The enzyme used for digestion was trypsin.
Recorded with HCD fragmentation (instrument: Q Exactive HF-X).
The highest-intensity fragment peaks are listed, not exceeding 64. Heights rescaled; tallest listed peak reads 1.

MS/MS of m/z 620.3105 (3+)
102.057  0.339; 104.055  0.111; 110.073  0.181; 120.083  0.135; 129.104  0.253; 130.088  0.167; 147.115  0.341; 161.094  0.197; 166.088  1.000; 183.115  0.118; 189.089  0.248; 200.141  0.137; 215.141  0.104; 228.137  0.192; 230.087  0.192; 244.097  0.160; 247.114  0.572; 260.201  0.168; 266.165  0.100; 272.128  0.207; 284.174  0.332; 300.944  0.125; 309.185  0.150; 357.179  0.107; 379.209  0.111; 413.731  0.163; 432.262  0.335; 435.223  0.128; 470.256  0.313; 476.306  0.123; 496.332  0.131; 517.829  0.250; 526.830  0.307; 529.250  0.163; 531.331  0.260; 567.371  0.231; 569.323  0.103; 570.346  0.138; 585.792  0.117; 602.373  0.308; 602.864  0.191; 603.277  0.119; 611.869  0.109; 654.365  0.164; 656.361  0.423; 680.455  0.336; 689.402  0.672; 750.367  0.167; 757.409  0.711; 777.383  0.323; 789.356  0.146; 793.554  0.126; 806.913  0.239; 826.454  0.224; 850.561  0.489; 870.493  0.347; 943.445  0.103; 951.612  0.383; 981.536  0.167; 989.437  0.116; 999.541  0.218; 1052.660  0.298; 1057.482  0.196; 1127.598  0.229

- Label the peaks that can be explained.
  147.115 [y1 +K] | 284.174 [y2 +H] | 470.256 [y3 +W] | 569.323 [y4 +V] | 656.361 [y5 +S] | 757.409 [y6 +T] | 379.209 [y6++] | 870.493 [y7 +L] | 999.541 [y8 +E] | 1127.598 [y10 +GA] | 750.367 [y13++ +NEE] | 806.913 [y14++ +I] | 247.114 [b2 +VM[Oxidation]] | 789.356 [b7] | 989.437 [b9 +AE] | 129.104 [y1-H2O] | 130.088 [y1-NH3] | 266.165 [y2-H2O] | 981.536 [y8-H2O] | 183.115 [b2-CH4SO] | 357.179 [internal INE] | 102.057 [immonium E] | 104.055 [immonium M] | 110.073 [immonium H]

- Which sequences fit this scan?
  1. VM[Oxidation]INEEGAELTSVWHK (prob. 0.99)
Probable co-eluting peptide: TSTTGLLAHVLK (2+, m/z 620.87): 189.089 [b2] | 260.201 [y2] | 496.332 [y4] | 567.371 [y5] | 680.455 [y6] | 850.561 [y8] | 951.612 [y9] | 1052.660 [y10]